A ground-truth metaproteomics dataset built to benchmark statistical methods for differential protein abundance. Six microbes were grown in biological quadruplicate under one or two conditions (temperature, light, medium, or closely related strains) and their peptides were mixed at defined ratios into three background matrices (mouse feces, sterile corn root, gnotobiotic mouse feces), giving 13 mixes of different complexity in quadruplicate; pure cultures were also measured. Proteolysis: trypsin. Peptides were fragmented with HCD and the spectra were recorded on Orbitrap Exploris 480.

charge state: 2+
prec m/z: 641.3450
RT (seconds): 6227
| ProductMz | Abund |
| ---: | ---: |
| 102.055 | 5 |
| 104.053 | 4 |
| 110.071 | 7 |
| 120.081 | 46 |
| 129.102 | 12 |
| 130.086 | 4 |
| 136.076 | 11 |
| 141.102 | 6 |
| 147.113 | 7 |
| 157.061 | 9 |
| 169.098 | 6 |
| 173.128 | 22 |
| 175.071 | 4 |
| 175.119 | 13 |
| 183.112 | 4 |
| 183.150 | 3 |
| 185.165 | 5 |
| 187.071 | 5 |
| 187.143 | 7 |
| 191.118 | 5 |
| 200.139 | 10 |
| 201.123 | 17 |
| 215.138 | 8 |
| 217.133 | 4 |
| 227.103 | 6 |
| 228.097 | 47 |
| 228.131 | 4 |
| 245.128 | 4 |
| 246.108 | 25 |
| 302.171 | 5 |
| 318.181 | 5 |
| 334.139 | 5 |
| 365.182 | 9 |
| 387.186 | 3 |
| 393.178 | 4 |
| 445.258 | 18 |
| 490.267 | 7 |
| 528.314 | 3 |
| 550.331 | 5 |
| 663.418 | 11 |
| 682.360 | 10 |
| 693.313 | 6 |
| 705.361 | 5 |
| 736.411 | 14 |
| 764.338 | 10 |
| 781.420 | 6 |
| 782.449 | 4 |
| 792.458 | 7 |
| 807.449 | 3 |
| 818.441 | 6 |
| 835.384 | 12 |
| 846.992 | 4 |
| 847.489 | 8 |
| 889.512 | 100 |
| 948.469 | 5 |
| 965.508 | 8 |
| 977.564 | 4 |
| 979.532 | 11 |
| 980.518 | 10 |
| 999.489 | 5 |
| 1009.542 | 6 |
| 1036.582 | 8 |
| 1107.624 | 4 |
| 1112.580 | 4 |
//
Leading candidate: SSAFPEIYLVR
Match confidence: 99%
Modifications: none; Chemical formula: C60H92N14O17; Precursor mass error: -0.8 ppm; Matched intensity: 53%; Cleavages seen: 7 of 10; Precursor neutral mass: 1280.675 Da
Marked peaks: y_1 at 175.119; y_4 at 550.331; y_5 at 663.418; y_6 at 792.458; y_7 at 889.512; y_7^2 at 445.258; y_8 at 1036.582; y_9 at 1107.624; b_2 at 175.071; b_3 at 246.108; b_4 at 393.178; b_2-H2O at 157.061; b_3-H2O at 228.097; a_4 at 365.182; int(FP-CO) at 217.133; int(PE) at 227.103; int(FP) at 245.128; imm E at 102.055; imm F at 120.081; imm Y at 136.076
Probably co-isolated: DAFLAAWC[Carbamidomethyl]TAR (2+), giving b_2 at 187.071; b_3 at 334.139; y_5 at 693.313; y_7 at 835.384; y_8 at 948.469